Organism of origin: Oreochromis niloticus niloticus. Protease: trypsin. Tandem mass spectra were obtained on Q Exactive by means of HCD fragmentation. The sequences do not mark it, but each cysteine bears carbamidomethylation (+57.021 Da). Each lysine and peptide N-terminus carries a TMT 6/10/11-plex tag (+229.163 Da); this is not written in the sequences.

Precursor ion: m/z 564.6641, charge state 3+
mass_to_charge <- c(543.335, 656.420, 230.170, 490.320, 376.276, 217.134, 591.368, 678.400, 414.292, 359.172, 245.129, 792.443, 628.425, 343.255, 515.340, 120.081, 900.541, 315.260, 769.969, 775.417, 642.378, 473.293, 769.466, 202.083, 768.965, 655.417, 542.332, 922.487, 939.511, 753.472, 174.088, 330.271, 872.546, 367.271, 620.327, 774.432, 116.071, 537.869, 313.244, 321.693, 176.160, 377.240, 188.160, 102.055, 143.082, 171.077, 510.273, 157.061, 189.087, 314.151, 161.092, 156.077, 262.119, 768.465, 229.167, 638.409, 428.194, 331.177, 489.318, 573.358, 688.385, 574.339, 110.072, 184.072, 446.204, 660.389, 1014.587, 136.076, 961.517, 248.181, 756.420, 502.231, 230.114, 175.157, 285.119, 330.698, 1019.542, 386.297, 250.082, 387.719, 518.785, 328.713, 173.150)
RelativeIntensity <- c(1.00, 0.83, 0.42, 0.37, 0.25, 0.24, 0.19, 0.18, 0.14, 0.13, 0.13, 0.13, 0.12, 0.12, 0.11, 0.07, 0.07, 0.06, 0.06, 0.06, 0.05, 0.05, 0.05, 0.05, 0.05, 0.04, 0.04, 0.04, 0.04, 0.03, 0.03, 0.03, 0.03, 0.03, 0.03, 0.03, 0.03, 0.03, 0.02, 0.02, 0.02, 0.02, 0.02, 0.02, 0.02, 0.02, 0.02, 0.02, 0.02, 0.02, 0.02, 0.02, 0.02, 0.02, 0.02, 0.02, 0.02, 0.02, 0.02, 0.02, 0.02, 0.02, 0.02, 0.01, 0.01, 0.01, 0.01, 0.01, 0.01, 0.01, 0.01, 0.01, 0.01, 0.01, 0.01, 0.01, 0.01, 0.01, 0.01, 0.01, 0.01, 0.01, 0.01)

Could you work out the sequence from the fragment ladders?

With a charge of 3+, the precursor at m/z 564.6641 amounts to 1690.970 Da as a neutral molecule.

The y ladder begins at 19.018 (water plus a proton) and is read from the C-terminus:
y1 376.276: +357.258 = K(+229.16)
y2 490.320: +114.044 = N
y3 591.368: +101.048 = T
y4 678.400: +87.032 = S
y5 792.443: +114.043 = N
y6 939.511: +147.068 = F
End of the y ladder to MH+: 752.47 = residues not identified by this step

b series, N-terminal end first, starting from the mass of a proton (1.007):
b1 343.255: +342.248 = L/I with the terminal +229.16
b2 414.292: +71.037 = A
b3 543.335: +129.043 = E
b4 656.420: +113.085 = L/I
b5 753.472: +97.052 = P
b6 900.541: +147.069 = F
b7 1014.587: +114.046 = N

Sequence matched: IAEIPFNSTNK (theoretical mass 1690.966 Da). These steps cannot tell L from I.

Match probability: 99%
Annotated peaks: {"102.06": "imm(E)", "120.08": "imm(F)", "161.09": "int ST-CO", "171.08": "int ST-H2O", "174.09": "int NS-CO", "184.07": "int NS-H2O", "189.09": "int ST", "202.08": "int NS", "217.13": "int PF-CO", "230.17": "tag ion", "245.13": "int PF", "262.12": "int FN", "315.26": "a1", "330.70": "y4-H2O++", "343.26": "b1", "359.17": "int PFN", "376.28": "y1", "386.30": "a2", "387.72": "y5-H2O++", "414.29": "b2", "446.20": "int PFNS", "473.29": "y2-NH3", "490.32": "y2", "510.27": "y7-NH3++", "515.34": "a3", "518.79": "y7++", "543.34": "b3", "573.36": "y3-H2O", "574.34": "y3-NH3", "591.37": "y3", "628.43": "a4", "638.41": "b4-H2O", "656.42": "b4", "660.39": "y4-H2O", "678.40": "y4", "753.47": "b5", "774.43": "y5-H2O", "775.42": "y5-NH3", "792.44": "y5", "872.55": "a6", "900.54": "b6", "922.49": "y6-NH3", "939.51": "y6", "1014.59": "b7", "1019.54": "y7-NH3"}